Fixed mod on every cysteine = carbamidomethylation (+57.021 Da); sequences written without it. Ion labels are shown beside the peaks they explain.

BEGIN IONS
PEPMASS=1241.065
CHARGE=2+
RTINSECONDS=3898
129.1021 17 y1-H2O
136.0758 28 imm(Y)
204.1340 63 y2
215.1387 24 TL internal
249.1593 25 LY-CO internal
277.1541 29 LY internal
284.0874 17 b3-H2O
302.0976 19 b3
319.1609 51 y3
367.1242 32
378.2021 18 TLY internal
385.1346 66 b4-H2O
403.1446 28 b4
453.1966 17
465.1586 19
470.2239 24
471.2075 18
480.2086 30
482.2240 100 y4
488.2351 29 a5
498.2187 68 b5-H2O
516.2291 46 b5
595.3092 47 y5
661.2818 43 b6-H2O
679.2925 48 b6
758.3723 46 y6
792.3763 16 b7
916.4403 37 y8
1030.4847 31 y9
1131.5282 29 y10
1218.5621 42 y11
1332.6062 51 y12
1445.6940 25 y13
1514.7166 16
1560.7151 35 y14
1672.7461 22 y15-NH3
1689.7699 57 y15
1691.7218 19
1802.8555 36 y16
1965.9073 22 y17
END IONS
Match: EGDTLYIEDLNSTNGTYIYDGK
Estimated confidence: very strong, 99%
Runners-up: none
Formula: C108H161N25O42
Calculated mass: 2480.1231 Da
Explained intensity: 87%
Backbone bonds with an ion: 17 of 21
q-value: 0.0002
Order not shown by the fragments: E1-D3, G15-T16, G21-K22

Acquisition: Sample details: organism: Metallosphaera javensis and Candidatus Micrarchaeota ARM-1; material: whole cells; treatment: co-culture with symbiont ARM-1. The sample was digested using trypsin. Instrument used: Orbitrap Exploris 480. Fragmentation used: HCD.